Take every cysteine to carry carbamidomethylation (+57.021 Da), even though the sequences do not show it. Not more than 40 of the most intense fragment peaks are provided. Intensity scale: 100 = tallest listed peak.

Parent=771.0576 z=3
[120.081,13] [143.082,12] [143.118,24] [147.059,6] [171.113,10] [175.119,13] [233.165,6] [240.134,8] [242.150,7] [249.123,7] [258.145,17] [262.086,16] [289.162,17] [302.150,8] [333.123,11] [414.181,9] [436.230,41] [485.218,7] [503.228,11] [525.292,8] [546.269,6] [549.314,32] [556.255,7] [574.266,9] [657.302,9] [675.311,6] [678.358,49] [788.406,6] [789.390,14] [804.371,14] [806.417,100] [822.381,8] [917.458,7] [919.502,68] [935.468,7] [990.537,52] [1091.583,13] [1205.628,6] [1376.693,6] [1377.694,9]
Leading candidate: (+43.01)-GLSMAATFIGNNTAIQEIFNR (confidence 0.99)
Error: +3.6 ppm; Share of listed intensity explained: 88%; Cleavages seen: 15 of 20; Protein's organism: Homo sapiens
Annotated peaks:
120.08,imm(F)
143.08,int. AA
143.12,int. IG-CO
171.11,int. IG
175.12,y1
242.15,int. IQ
249.12,int. TF
289.16,y2
414.18,b4-H2O
436.23,y3
485.22,b5-H2O
503.23,b5
546.27,a6
549.31,y4
556.26,b6-H2O
574.27,b6
657.30,b7-H2O
675.31,b7
678.36,y5
788.41,y6-H2O
789.39,y6-NH3
804.37,b8-H2O
806.42,y6
822.38,b8
917.46,b9-H2O
919.50,y7
935.47,b9
990.54,y8
1091.58,y9
1205.63,y10
1376.69,y12
1377.69,y12 isotope

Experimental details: The sample material stems from Homo sapiens. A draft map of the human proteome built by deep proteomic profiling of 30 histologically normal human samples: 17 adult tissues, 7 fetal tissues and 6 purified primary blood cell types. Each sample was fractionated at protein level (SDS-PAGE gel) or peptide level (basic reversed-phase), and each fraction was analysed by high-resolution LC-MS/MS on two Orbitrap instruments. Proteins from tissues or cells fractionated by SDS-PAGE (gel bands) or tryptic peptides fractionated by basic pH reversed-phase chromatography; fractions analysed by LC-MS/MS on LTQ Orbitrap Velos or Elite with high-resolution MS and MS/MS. enzyme=trypsin. Fragmentation = HCD.